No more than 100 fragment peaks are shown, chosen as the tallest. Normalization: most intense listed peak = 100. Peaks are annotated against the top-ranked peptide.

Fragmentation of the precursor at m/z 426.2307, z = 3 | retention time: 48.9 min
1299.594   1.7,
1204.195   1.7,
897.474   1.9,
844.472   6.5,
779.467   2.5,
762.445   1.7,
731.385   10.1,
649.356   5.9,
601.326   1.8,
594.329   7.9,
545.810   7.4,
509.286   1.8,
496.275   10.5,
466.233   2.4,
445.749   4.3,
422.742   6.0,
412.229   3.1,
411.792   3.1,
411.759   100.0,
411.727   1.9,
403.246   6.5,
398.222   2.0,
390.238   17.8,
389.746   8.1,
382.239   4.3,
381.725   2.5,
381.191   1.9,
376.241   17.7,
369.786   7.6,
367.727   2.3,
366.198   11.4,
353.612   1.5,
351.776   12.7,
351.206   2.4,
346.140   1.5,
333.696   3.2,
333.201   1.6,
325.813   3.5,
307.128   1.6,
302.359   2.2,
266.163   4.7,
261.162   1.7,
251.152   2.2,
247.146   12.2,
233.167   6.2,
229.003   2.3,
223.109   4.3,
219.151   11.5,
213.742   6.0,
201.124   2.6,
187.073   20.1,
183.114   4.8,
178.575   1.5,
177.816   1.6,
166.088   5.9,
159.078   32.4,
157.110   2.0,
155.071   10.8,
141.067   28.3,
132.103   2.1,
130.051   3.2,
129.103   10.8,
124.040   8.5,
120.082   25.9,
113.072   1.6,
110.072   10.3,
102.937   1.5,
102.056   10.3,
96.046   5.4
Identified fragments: 102.06 -> imm. E, 110.07 -> imm. H, 120.08 -> imm. F, 159.08 -> a2+, 166.09 -> y1+, 187.07 -> b2+, 223.11 -> y2+, 351.21 -> y3+, 366.20 -> y6++, 381.19 -> int HKD, 398.22 -> int FIH, 422.74 -> y7++, 466.23 -> y4+, 496.28 -> y8++, 509.29 -> int HKDK, 545.81 -> y9++, 594.33 -> y5+, 601.33 -> y10-H2O++, 731.39 -> y6+, 844.47 -> y7+
Leading candidate: GEVFIHKDKGF
Confidence in the match: secure
Modified residues: none
Monoisotopic mass: 1275.6612 Da
Precursor error: +7.1 ppm
Share of listed intensity explained: 34%
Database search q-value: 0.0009
Measured neutral mass: 1275.670 Da
Order taken from the database: G1-E2

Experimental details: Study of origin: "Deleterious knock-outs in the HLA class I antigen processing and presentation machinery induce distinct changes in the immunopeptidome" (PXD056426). The sample was sourced from Homo sapiens. Recorded for this sample: strain: HAP1; material: cultured cells; extract: HLA class I immunopeptides (W6/32 immunoprecipitation). The workflow contained no protease digestion step. The mass spectrometer used was Q Exactive HF, with HCD as the fragmentation method.